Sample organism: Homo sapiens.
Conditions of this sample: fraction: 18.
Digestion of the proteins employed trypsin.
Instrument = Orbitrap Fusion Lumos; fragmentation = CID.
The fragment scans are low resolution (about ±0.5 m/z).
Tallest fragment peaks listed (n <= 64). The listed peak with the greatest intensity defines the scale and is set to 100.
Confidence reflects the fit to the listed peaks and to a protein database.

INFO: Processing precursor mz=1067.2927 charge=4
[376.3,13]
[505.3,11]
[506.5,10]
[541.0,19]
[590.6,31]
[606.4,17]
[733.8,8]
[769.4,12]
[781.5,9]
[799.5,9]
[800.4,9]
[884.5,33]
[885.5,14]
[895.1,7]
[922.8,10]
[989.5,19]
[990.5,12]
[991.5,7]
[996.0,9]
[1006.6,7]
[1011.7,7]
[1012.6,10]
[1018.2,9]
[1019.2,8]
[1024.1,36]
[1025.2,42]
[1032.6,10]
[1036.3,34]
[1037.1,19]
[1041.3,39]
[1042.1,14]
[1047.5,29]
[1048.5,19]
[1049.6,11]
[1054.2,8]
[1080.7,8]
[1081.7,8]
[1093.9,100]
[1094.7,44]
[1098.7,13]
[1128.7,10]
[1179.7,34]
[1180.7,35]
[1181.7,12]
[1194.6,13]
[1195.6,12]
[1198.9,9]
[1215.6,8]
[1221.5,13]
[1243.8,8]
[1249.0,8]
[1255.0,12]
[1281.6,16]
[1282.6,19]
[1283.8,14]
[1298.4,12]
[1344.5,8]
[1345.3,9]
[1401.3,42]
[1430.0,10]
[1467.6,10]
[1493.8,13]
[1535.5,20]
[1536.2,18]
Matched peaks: {"y1": 376.3, "y2": 505.3, "y3": 606.4, "y4": 769.4, "y5": 884.5, "y6": 1047.5, "y7": 1194.6, "y8": 1281.6, "y16^2": 1041.3, "y25^2": 1535.5, "y25^3": 1024.1, "b5": 799.5, "b7": 1011.7, "b8": 1098.7, "b15^2": 922.8, "b17^2": 1036.3, "b18^2": 1093.9, "b23^2": 1344.5, "b5-H2O": 781.5, "b8-H2O": 1080.7, "b9-H2O": 1179.7, "y5 isotope": 885.5, "y6 isotope": 1048.5, "y7 isotope": 1195.6}
Putative IDs:
- (tmt)-ELILTVLSVPPHEADNLDPSDDSLGQSFYDYTEK(tmt)	99%
Mods: a TMT 6/10/11-plex tag on the N-terminus and a TMT 6/10/11-plex tag on K34
Chemical formula: C185[13C]8H295N41[15N]2O65
Error: +2.5 ppm
Cleavages seen: 16 of 33
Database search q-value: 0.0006
From protein: Sorting nexin-27 (SNX27, Q96L92)
Organism: Homo sapiens
Measured neutral mass: 4265.142 Da